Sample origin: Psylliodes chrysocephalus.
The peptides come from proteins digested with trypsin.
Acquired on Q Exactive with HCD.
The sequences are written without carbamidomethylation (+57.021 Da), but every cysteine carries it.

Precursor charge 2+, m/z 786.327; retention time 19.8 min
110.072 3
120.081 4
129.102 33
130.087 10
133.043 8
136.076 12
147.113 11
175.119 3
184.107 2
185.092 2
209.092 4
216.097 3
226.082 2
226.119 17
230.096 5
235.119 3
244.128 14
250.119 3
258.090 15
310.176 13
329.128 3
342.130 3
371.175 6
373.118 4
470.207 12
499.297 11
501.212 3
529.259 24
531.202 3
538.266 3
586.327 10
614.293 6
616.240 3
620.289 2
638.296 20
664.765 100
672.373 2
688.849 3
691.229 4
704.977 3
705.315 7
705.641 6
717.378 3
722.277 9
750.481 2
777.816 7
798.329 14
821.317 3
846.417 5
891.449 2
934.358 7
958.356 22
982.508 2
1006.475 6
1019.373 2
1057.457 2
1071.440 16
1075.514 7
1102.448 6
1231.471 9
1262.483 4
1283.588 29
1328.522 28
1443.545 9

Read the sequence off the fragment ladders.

Neutral mass 1570.639 Da (precursor m/z 786.327, 2+).

The y series goes from the C-terminus, and its starting value is water plus a proton (19.018):
y1 147.113: +128.095 = K
y2 310.176: +163.063 = Y
y3 470.207: +160.031 = C(+57.02)
y5 638.296: +168.089 = a gap that fits A + P (order open)
y6 798.329: +160.033 = C(+57.02)
y7 958.356: +160.027 = C(+57.02)
y8 1071.440: +113.084 = L/I
y9 1231.471: +160.031 = C(+57.02)
y10 1328.522: +97.051 = P
y11 1443.545: +115.023 = D
Final y -> MH+: 128.10 = K

The b ladder begins at 1.007 (a proton) and is read from the N-terminus:
b2 244.128: +243.121 = a gap that fits D + K, or G + W, or R + S (order open)
b4 501.212: +257.084 = a gap that fits C(+57.02) + P, or E + Q (order open)
b5 614.293: +113.081 = L/I
b7 934.358: +320.065 = tentatively C(+57.02) + C(+57.02)
b9 1102.448: +168.090 = a gap that fits A + P (order open)
b10 1262.483: +160.035 = C(+57.02)
The gap from the last b ion to the whole peptide (MH+, less water) is 291.15, which corresponds to a gap that fits K + Y (order open)

Together the steps give KDPCLCC<168.090>CYK, with each open stretch written as its mass. L = Leu or Ile.

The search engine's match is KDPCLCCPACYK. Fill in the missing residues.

168.090: PA, 168.090 by calculation
Total: 1570.640 Da calculated, 1570.639 Da from the precursor.

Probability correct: 99%
Peaks accounted for:
y1-18: 129.102
y1-17: 130.087
immonium C(cam): 133.043
immonium Y: 136.076
y1: 147.113
b2-18: 226.119
PC-28 internal: 230.096
b2: 244.128
PC internal: 258.090
y2: 310.176
CPA internal: 329.128
PCL internal: 371.175
DPC internal: 373.118
y3: 470.207
b4: 501.212
PCLC internal: 531.202
b5: 614.293
y9^2: 616.240
y5: 638.296
y10^2: 664.765
y11^2: 722.277
p-17^2: 777.816
y6: 798.329
b7: 934.358
y7: 958.356
y8: 1071.440
b9: 1102.448
y9: 1231.471
b10: 1262.483
y10: 1328.522
y11: 1443.545